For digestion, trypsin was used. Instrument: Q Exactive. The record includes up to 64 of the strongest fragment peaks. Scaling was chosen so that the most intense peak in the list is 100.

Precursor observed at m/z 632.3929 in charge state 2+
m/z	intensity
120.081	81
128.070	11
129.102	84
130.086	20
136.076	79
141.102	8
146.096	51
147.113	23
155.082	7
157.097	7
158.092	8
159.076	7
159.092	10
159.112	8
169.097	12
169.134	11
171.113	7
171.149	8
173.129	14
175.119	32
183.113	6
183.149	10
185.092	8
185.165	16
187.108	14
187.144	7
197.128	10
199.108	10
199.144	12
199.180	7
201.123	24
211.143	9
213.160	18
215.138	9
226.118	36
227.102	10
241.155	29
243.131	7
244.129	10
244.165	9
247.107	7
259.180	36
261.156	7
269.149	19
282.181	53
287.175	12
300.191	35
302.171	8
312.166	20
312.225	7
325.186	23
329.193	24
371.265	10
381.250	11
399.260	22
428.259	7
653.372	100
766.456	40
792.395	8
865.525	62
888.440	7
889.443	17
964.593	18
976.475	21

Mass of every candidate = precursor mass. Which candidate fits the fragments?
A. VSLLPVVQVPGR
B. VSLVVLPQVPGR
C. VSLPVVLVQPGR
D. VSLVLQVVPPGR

B fits best.

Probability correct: 99%
Ion assignments: y1-NH3 at 158.09, a2 at 159.11, b2-H2O at 169.10, y1 at 175.12, b2 at 187.11, b3-H2O at 282.18, b3 at 300.19, y3-NH3 at 312.17, int(LVV) at 312.23, int(PQV) at 325.19, y3 at 329.19, a4 at 371.27, b4-H2O at 381.25, b4 at 399.26, y4 at 428.26, y6 at 653.37, y7 at 766.46, y8 at 865.53, y9 at 964.59